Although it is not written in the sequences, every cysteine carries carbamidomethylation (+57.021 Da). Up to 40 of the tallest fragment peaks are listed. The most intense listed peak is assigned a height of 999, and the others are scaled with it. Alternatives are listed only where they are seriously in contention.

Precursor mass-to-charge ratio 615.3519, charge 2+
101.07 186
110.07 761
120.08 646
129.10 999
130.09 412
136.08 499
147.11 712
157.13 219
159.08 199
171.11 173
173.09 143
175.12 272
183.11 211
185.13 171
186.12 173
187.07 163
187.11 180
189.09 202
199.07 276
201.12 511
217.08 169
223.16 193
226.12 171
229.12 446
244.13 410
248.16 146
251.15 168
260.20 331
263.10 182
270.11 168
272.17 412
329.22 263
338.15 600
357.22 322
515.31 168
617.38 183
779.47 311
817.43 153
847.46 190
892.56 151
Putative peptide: AEHIAFTSIIK
Estimated probability: 0.99
Modifications: none; Molecular formula: C57H92N14O16; Calculated mass: 1228.6816 Da; Backbone bonds with an ion: 5 of 10; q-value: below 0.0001; Protein: Uncharacterized protein (CAALFM_C105660CA, A0A1D8PDK7); Location: 814-824; Neutral mass: 1228.689 Da
Labelled peaks:
ion	m/z
y1-H2O	129.10
H immonium	110.07
y1	147.11
F immonium	120.08
b3	338.15
y1-NH3	130.09
y2	260.20
y7	779.47
y9^2+	515.31
y8	892.56
a2	173.09

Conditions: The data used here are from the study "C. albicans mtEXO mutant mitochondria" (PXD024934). Organism(s): Candida albicans. The sample: material: isolated mitochondria; extract: FASP trypsin digest. The protease used was trypsin. Acquired on LTQ Orbitrap Elite with HCD.